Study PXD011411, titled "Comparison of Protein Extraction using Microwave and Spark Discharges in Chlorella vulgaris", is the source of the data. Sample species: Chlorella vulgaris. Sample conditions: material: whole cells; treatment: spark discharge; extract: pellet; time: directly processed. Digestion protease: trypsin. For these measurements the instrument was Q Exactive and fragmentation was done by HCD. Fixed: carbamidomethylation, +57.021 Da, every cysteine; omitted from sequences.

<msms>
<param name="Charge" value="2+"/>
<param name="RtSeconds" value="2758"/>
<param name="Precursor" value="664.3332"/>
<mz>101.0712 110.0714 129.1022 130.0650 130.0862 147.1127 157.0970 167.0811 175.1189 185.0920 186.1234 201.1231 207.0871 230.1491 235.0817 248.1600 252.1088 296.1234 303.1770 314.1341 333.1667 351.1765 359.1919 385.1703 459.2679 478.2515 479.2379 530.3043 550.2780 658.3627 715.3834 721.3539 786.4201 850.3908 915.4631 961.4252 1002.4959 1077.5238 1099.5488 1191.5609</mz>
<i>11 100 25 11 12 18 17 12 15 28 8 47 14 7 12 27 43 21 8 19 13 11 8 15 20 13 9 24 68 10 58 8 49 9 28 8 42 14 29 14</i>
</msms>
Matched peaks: y_1 (175.12), y_2 (303.18), y_4 (459.27), y_5 (530.30), y_6 (658.36), y_7 (715.38), y_8 (786.42), y_9 (915.46), y_10 (1002.50), y_11 (1099.55), y_11++ (550.28), a_2 (201.12), int(GV-CO) (129.10), int(GV) (157.10), int(PS-H2O) (167.08), int(PS) (185.09), int(PSQ(+0.98)-H2O) (296.12), int(PSQ(+0.98)) (314.13), int(PSQ(+0.98)A) (385.17), imm(Q) (101.07)
Peptide: DLPSQ(+0.98)AGQAGVQR, probability 0.99
Elemental formula: C54H90N18O21 | Explained intensity: 61% | Bond coverage: 10 of 12 | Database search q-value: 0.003 | Precursor neutral mass: 1326.652 Da